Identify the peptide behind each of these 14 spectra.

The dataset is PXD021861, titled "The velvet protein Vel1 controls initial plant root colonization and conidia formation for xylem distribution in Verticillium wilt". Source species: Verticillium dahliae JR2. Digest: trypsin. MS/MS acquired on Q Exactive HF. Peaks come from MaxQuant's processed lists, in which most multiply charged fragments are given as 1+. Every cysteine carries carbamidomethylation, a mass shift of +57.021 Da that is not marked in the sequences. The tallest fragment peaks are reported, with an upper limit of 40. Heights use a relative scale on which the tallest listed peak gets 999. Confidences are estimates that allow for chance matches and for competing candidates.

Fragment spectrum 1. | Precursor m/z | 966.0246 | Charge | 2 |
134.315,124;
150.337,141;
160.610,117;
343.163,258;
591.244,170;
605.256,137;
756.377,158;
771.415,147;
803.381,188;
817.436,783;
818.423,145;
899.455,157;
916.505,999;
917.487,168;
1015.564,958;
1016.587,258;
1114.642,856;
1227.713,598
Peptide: LNDFDVLVVVGGGTDAVIK
Match confidence: good, 90%
Precursor mass error: -3.4 ppm
Matched intensity: 75%
Cleavages seen: 6 of 18
Precursor neutral mass: 1930.035 Da
Ion assignments: [(343.163, "b3+"), (605.256, "b5+"), (817.436, "y9+"), (899.455, "b8-NH3+"), (916.505, "y10+"), (1015.564, "b9+"), (1114.642, "y12+"), (1227.713, "y13+")]

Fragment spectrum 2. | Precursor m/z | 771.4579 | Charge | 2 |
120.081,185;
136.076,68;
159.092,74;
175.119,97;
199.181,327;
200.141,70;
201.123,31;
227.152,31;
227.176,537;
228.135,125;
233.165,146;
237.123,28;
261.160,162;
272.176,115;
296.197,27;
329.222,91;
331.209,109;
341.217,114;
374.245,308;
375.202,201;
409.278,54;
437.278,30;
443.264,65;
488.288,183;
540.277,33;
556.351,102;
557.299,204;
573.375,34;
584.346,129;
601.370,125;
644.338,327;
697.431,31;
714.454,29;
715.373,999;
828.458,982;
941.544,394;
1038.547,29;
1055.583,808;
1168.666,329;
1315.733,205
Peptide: ILFLNLIASPEGVR
Match confidence: firm, 99%
Precursor mass error: +2.3 ppm
Matched intensity: 91%
Cleavages seen: 10 of 13
Precursor neutral mass: 1540.901 Da
Ion assignments: [(120.081, "F immonium"), (175.119, "y1+"), (199.181, "a2+"), (200.141, "int LN-CO"), (227.176, "b2+"), (228.135, "int LN"), (233.165, "int LF-CO"), (261.160, "int LF"), (331.209, "y3+"), (341.217, "int LNL"), (374.245, "b3+"), (375.202, "int FLN"), (488.288, "int LFLN"), (540.277, "y5-NH3+"), (557.299, "y5+"), (573.375, "a5+"), (584.346, "b5-NH3+"), (601.370, "b5+"), (644.338, "y6+"), (697.431, "b6-NH3+"), (714.454, "b6+"), (715.373, "y7+"), (828.458, "y8+"), (941.544, "y9+"), (1055.583, "y10+"), (1168.666, "y11+"), (1315.733, "y12+")]

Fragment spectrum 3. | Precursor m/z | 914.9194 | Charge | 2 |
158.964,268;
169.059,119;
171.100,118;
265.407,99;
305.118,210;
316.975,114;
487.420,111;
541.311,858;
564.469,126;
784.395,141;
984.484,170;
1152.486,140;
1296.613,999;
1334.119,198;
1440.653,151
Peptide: TDTAGSPSQEAGADPAPTR
Match confidence: good, 90%
Precursor mass error: +0.4 ppm
Matched intensity: 61%
Cleavages seen: 5 of 18
Precursor neutral mass: 1827.824 Da
Ion assignments: [(541.311, "y5+"), (784.395, "y8+"), (984.484, "y10+"), (1296.613, "y13+"), (1440.653, "y15+")]

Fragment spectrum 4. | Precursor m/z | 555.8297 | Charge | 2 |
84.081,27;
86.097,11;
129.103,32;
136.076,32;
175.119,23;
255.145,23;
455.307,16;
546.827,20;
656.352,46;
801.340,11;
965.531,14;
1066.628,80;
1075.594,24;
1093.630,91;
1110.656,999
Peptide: KAVRPWTPR
Match confidence: good, 90%
Precursor mass error: -0.9 ppm
Matched intensity: 81%
Cleavages seen: 2 of 8
Precursor neutral mass: 1109.645 Da
Ion assignments: [(84.081, "K-NH3 immonium"), (175.119, "y1+"), (255.145, "y2-NH3+"), (455.307, "b4+"), (546.827, "p-H2O++"), (656.352, "y5+"), (965.531, "y8-NH3+"), (1110.656, "p+")]

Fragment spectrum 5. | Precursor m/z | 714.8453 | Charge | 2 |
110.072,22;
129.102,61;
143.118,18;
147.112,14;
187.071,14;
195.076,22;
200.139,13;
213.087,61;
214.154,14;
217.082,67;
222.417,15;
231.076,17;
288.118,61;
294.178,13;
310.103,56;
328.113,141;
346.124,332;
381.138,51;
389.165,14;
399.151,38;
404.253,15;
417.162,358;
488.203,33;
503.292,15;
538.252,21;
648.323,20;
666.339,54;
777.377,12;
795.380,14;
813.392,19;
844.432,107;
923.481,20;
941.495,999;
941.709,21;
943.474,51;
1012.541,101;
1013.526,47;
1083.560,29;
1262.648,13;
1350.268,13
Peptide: [Acetyl]-STDAAPPVEDKEK
Match confidence: firm, 99%
Precursor mass error: -1.4 ppm
Matched intensity: 83%
Cleavages seen: 7 of 12
Precursor neutral mass: 1427.676 Da
Ion assignments: [(129.102, "y1-H2O+"), (147.112, "y1+"), (187.071, "int DA"), (213.087, "b2-H2O+"), (217.082, "int TD"), (288.118, "int TDA"), (328.113, "b3-H2O+"), (346.124, "b3+"), (389.165, "a4+"), (399.151, "b4-H2O+"), (404.253, "y3+"), (417.162, "b4+"), (488.203, "b5+"), (538.252, "int PPVED"), (648.323, "y5+"), (844.432, "y7+"), (923.481, "y8-H2O+"), (941.495, "y8+"), (1012.541, "y9+"), (1083.560, "y10+")]

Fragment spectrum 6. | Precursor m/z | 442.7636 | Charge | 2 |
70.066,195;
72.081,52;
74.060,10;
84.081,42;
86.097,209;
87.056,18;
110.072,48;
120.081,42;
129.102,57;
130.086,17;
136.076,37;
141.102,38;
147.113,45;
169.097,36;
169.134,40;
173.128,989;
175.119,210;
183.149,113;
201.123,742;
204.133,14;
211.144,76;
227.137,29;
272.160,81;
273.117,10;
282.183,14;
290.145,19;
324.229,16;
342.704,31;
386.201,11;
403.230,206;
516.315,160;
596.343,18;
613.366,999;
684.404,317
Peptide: SLAPLLDR
Match confidence: firm, 99%
Precursor mass error: -0.1 ppm
Matched intensity: 91%
Cleavages seen: 6 of 7
Precursor neutral mass: 883.513 Da
Ion assignments: [(70.066, "P immonium"), (86.097, "L/I immonium"), (141.102, "int AP-CO"), (169.097, "int AP"), (173.128, "a2+"), (175.119, "y1+"), (183.149, "int PL-CO"), (201.123, "b2+"), (211.144, "int PL"), (272.160, "b3+"), (273.117, "y2-NH3+"), (282.183, "int LAP"), (290.145, "y2+"), (324.229, "int PLL"), (342.704, "y6++"), (386.201, "y3-NH3+"), (403.230, "y3+"), (516.315, "y4+"), (596.343, "y5-NH3+"), (613.366, "y5+"), (684.404, "y6+")]

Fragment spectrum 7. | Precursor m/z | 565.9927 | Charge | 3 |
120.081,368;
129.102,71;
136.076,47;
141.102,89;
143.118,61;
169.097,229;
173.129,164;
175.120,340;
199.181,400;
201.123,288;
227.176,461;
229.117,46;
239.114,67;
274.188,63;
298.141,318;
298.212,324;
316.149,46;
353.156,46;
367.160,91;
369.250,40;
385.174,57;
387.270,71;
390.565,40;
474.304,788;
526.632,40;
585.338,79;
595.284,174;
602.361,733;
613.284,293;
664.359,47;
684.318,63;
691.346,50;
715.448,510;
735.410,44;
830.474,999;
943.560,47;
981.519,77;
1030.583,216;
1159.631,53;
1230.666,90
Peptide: LLAAPAESLDLQSLVR
Match confidence: firm, 99%
Precursor mass error: -0.2 ppm
Matched intensity: 86%
Cleavages seen: 14 of 15
Precursor neutral mass: 1694.956 Da
Ion assignments: [(141.102, "int AP-CO"), (169.097, "int AP"), (173.129, "int SL-CO"), (175.120, "y1+"), (199.181, "a2+"), (201.123, "int SL"), (227.176, "b2+"), (229.117, "int LD"), (274.188, "y2+"), (298.141, "int PAE"), (298.212, "b3+"), (316.149, "int SLD"), (369.250, "b4+"), (385.174, "int PAES"), (387.270, "y3+"), (474.304, "y4+"), (585.338, "y5-NH3+"), (602.361, "y5+"), (613.284, "int PAESLD"), (664.359, "y12++"), (715.448, "y6+"), (735.410, "y14++"), (830.474, "y7+"), (943.560, "y8+"), (981.519, "b10+"), (1030.583, "y9+"), (1159.631, "y10+"), (1230.666, "y11+")]

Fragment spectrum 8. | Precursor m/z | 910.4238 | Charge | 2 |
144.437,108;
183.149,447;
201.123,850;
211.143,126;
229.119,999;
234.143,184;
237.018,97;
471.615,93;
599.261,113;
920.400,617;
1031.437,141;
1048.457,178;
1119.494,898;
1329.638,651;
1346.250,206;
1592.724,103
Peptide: VEFDPIAQGTYSYDSK
Match confidence: good, 90%
Precursor mass error: +1.0 ppm
Matched intensity: 90%
Cleavages seen: 7 of 15
Precursor neutral mass: 1818.833 Da
Ion assignments: [(183.149, "int PI-CO"), (201.123, "a2+"), (211.143, "int PI"), (229.119, "b2+"), (234.143, "y2+"), (599.261, "y5+"), (920.400, "y8+"), (1031.437, "y9-NH3+"), (1048.457, "y9+"), (1119.494, "y10+"), (1329.638, "y12+")]

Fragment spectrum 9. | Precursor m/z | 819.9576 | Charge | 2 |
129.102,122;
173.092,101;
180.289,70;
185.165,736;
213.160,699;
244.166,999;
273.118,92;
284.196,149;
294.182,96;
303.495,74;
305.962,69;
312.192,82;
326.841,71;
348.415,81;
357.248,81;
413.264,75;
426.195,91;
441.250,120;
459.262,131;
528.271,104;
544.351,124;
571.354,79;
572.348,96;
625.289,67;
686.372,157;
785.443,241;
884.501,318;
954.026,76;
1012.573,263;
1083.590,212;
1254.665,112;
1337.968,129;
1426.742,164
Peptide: IVATGNAQVVDVDIPK
Match confidence: firm, 99%
Precursor mass error: +1.1 ppm
Matched intensity: 74%
Cleavages seen: 11 of 15
Precursor neutral mass: 1637.901 Da
Ion assignments: [(129.102, "y1-H2O+"), (173.092, "int AT"), (185.165, "a2+"), (213.160, "b2+"), (244.166, "y2+"), (273.118, "int TGN"), (284.196, "b3+"), (357.248, "y3+"), (571.354, "y5+"), (686.372, "y6+"), (785.443, "y7+"), (884.501, "y8+"), (1012.573, "y9+"), (1083.590, "y10+"), (1254.665, "y12+"), (1426.742, "y14+")]

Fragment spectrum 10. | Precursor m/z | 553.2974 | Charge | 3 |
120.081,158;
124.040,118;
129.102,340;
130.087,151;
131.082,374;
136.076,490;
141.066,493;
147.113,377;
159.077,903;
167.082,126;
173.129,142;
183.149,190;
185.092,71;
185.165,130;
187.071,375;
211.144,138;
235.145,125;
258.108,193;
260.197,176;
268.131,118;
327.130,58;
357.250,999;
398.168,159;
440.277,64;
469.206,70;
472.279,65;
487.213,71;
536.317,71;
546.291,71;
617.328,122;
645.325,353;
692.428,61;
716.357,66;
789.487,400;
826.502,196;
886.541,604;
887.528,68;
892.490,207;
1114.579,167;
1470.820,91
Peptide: SAADAAPSTPPFLATLK
Match confidence: good, 90%
Precursor mass error: -1.2 ppm
Matched intensity: 56%
Cleavages seen: 7 of 16
Precursor neutral mass: 1656.870 Da
Ion assignments: [(120.081, "F immonium"), (129.102, "y1-H2O+"), (130.087, "y1-NH3+"), (131.082, "a2+"), (141.066, "b2-H2O+"), (147.113, "y1+"), (159.077, "b2+"), (167.082, "int PS-H2O"), (185.092, "int PS"), (187.071, "int AD"), (258.108, "int AAD"), (260.197, "y2+"), (327.130, "b4-H2O+"), (398.168, "b5-H2O+"), (469.206, "b6-H2O+"), (487.213, "b6+"), (692.428, "y6+"), (789.487, "y7+"), (886.541, "y8+")]

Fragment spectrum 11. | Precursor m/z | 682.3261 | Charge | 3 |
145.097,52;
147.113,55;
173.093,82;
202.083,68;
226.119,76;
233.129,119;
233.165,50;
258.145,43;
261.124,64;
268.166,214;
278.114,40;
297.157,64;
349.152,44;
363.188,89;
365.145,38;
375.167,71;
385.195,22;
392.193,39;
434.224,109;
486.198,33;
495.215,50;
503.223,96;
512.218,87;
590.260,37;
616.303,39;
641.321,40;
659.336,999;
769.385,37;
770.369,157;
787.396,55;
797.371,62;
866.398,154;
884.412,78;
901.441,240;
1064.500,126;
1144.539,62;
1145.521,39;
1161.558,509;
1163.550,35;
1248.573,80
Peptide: ATIFSNYSPYNQPQASEK
Match confidence: firm, 99%
Precursor mass error: +1.3 ppm
Matched intensity: 93%
Cleavages seen: 10 of 17
Precursor neutral mass: 2043.956 Da
Ion assignments: [(145.097, "a2+"), (147.113, "y1+"), (173.093, "b2+"), (202.083, "int SN"), (226.119, "int QP"), (233.129, "int PY-CO"), (258.145, "y2-H2O+"), (261.124, "int PY"), (268.166, "b3-H2O+"), (278.114, "int NY"), (297.157, "int PQA"), (349.152, "int FSN"), (363.188, "y3+"), (365.145, "int SNY"), (375.167, "int PYN"), (385.195, "y7-H2O++"), (434.224, "y4+"), (503.223, "int PYNQ"), (512.218, "int FSNY"), (616.303, "b6-H2O+"), (641.321, "y6-H2O+"), (659.336, "y6+"), (769.385, "y7-H2O+"), (770.369, "y7-NH3+"), (787.396, "y7+"), (797.371, "b7+"), (866.398, "b8-H2O+"), (884.412, "b8+"), (901.441, "y8+"), (1064.500, "y9+"), (1144.539, "b10+"), (1161.558, "y10+"), (1248.573, "y11+")]

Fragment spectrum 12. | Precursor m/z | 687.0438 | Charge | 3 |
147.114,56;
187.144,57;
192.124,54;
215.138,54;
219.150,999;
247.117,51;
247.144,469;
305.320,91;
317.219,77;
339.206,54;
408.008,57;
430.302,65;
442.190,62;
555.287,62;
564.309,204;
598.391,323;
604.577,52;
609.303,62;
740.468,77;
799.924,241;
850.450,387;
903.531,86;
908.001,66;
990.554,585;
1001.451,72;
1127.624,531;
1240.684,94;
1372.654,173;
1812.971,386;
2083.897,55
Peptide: FVITSGDVIHSYAAPALGIK
Match confidence: firm, 99%
Precursor mass error: -2.6 ppm
Matched intensity: 84%
Cleavages seen: 12 of 19
Precursor neutral mass: 2058.110 Da
Ion assignments: [(147.114, "y1+"), (187.144, "int IT-CO"), (215.138, "int IT"), (219.150, "a2+"), (247.144, "b2+"), (317.219, "y3+"), (430.302, "y4+"), (564.309, "y11++"), (598.391, "y6+"), (740.468, "y8+"), (799.924, "y16++"), (850.450, "y17++"), (903.531, "y9+"), (990.554, "y10+"), (1127.624, "y11+"), (1240.684, "y12+"), (1812.971, "y18+")]

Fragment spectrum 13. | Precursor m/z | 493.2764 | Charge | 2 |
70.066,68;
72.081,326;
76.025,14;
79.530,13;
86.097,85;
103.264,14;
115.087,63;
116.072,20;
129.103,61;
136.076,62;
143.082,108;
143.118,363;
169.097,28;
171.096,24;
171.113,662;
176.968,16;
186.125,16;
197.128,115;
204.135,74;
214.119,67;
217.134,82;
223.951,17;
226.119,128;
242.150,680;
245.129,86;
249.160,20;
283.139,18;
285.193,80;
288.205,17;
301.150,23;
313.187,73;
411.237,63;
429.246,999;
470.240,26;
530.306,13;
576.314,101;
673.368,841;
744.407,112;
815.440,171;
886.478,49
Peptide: VAAAPFPQGK
Match confidence: firm, 99%
Precursor mass error: -1.0 ppm
Matched intensity: 92%
Cleavages seen: 7 of 9
Precursor neutral mass: 984.538 Da
Ion assignments: [(70.066, "P immonium"), (72.081, "V immonium"), (115.087, "int AA-CO"), (129.103, "y1-H2O+"), (143.082, "int AA"), (143.118, "a2+"), (169.097, "int AP"), (171.113, "b2+"), (186.125, "y2-H2O+"), (204.135, "y2+"), (214.119, "int AAA"), (217.134, "int PF-CO"), (226.119, "int PQ"), (242.150, "b3+"), (245.129, "int PF"), (283.139, "int PQG"), (285.193, "a4+"), (313.187, "b4+"), (411.237, "y4-H2O+"), (429.246, "y4+"), (470.240, "int PFPQ"), (576.314, "y5+"), (673.368, "y6+"), (744.407, "y7+"), (815.440, "y8+"), (886.478, "y9+")]

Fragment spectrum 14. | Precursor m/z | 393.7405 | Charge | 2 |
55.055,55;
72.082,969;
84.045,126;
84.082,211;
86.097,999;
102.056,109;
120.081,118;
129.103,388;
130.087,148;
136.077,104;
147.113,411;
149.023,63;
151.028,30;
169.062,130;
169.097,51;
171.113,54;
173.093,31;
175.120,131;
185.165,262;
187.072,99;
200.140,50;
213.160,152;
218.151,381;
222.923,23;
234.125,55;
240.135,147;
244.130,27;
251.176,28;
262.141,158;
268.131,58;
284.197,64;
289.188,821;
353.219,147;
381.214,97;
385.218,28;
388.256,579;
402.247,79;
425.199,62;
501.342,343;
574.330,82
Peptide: EGVLVAAK
Match confidence: firm, 99%
Precursor mass error: +2.2 ppm
Matched intensity: 82%
Cleavages seen: 6 of 7
Precursor neutral mass: 785.466 Da
Ion assignments: [(72.082, "V immonium"), (84.045, "E-H2O immonium"), (84.082, "K-NH3 immonium"), (86.097, "L/I immonium"), (102.056, "a1+"), (129.103, "y1-H2O+"), (130.087, "y1-NH3+"), (147.113, "y1+"), (169.062, "b2-H2O+"), (171.113, "int VA"), (185.165, "int VL-CO"), (187.072, "b2+"), (200.140, "y2-H2O+"), (213.160, "int VL"), (218.151, "y2+"), (251.176, "y5++"), (268.131, "b3-H2O+"), (284.197, "int LVA"), (289.188, "y3+"), (381.214, "b4-H2O+"), (388.256, "y4+"), (501.342, "y5+")]